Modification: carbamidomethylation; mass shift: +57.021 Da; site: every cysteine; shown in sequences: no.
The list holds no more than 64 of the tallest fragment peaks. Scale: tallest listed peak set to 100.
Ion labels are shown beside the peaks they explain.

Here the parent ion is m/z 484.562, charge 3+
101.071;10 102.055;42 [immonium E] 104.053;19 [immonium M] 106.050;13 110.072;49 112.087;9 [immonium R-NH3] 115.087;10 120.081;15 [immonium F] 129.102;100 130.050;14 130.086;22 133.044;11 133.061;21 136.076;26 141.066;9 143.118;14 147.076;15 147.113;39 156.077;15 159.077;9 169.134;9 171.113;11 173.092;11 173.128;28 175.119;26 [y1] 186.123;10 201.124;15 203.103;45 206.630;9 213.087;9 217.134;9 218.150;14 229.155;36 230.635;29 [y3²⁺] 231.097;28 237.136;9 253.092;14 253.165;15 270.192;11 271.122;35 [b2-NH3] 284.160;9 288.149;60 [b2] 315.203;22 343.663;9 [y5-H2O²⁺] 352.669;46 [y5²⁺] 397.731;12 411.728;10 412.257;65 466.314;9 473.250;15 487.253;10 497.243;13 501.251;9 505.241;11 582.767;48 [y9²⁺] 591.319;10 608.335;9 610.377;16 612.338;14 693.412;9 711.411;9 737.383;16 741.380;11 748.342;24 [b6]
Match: MRPFTDEDRER
Conf.: 90%
Next best: none found
Modified residues: none | Calculated mass: 1450.6623 Da | Intensity explained: 28% | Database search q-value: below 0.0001 | Species: Nematostella vectensis | Precursor neutral mass: 1450.664 Da

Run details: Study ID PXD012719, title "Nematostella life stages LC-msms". In terms of species, the sample is from Nematostella vectensis. The protease used was trypsin. MS2 spectra: HCD, acquired on Q Exactive.